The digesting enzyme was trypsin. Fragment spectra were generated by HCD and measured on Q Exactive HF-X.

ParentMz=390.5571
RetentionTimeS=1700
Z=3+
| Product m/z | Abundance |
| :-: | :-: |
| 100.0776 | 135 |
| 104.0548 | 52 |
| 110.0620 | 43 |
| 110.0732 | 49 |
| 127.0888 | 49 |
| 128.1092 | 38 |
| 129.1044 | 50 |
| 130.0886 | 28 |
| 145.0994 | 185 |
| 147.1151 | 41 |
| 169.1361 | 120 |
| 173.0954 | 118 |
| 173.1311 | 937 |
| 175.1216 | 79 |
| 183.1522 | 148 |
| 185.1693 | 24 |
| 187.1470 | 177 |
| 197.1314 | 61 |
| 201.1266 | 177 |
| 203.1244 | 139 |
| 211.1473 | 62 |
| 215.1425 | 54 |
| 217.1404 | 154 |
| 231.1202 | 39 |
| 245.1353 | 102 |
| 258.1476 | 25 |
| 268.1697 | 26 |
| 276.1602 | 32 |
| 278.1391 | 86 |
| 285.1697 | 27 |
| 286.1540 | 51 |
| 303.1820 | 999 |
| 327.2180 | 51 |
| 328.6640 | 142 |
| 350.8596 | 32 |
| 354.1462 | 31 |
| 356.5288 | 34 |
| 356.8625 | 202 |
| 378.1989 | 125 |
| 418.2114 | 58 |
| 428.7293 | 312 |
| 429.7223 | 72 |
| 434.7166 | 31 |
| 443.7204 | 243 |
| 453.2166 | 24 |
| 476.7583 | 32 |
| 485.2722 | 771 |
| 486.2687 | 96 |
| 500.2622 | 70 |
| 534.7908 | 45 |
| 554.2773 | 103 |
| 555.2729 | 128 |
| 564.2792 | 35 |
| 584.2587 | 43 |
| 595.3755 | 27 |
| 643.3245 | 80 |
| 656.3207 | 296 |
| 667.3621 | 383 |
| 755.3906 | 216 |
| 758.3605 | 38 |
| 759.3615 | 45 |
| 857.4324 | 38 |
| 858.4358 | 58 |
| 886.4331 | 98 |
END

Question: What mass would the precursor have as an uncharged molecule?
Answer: 1168.649 Da [(m/z − 1.00728) × 3].

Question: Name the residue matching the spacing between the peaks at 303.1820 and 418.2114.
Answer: A gap of 115.0294 fits aspartate (D), residue mass 115.0269.

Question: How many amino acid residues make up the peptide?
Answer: It has 10 residues.

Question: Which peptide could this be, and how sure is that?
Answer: SLIGRPQDQR
Posterior probability: 99%

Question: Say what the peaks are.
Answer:
a2 173.13
y1 175.12
b2 201.13
y2-H2O 285.17
y2-NH3 286.15
y2 303.18
internal-IGR 327.22
y3 418.21
y7++ 428.73
y8-NH3++ 476.76
y8++ 485.27
y5 643.32
Probable second peptide in the scan: ATIMVTHDQR (3+, m/z 391.21): b2 173.10, y4 555.27, y5 656.32, y6 755.39, y7 886.43